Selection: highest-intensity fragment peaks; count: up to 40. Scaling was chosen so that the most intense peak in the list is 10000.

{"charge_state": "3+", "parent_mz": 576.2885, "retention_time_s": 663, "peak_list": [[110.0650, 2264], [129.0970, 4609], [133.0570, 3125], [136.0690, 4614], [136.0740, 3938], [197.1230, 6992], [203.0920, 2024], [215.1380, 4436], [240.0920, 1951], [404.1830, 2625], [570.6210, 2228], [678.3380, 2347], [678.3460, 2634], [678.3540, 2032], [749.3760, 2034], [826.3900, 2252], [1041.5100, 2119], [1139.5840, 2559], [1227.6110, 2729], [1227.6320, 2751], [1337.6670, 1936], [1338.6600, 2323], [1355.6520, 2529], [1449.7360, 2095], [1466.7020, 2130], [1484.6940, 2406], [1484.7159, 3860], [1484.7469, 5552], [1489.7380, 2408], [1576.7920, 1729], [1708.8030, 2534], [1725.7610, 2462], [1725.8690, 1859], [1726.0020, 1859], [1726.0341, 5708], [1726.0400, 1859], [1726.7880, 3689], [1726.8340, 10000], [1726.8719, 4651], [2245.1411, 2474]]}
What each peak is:
y1 133.06
a2 215.14
y4 404.18
prec-NH3+++ 570.62
y12++ 678.34
y7 826.39
y9 1041.51
y11 1227.61
y12-H2O 1337.67
y12-NH3 1338.66
y12 1355.65
y13-H2O 1466.70
y13 1484.72
b13-H2O 1489.74
b14-H2O 1576.79
prec 1726.83
Putative peptide: EIEQSVKSFKM[Oxidation]PSSN
Match probability: 0.99
PTMs: oxidation on M11
Cleavages seen: 7 of 14
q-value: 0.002
Organism: Homo sapiens
Order not shown by the fragments: E1-I2, S5-V6, K7-S8, F9-M11, P12-S14

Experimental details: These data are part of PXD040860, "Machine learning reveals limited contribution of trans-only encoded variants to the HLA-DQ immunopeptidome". Sample source (organism): Homo sapiens. Experimental condition: run type: fraction series; strain: IHW09061; material: HLA-homozygous B lymphoblastoid cells; medium: RPMI with 15% fetal bovine serum and sodium pyruvate; extract: HLA-DQ-bound peptides (SPVL3 antibody affinity eluate); fraction: RP-HPLC fraction 19. Protease digestion: not performed. The mass spectrometer was TripleTOF 5600.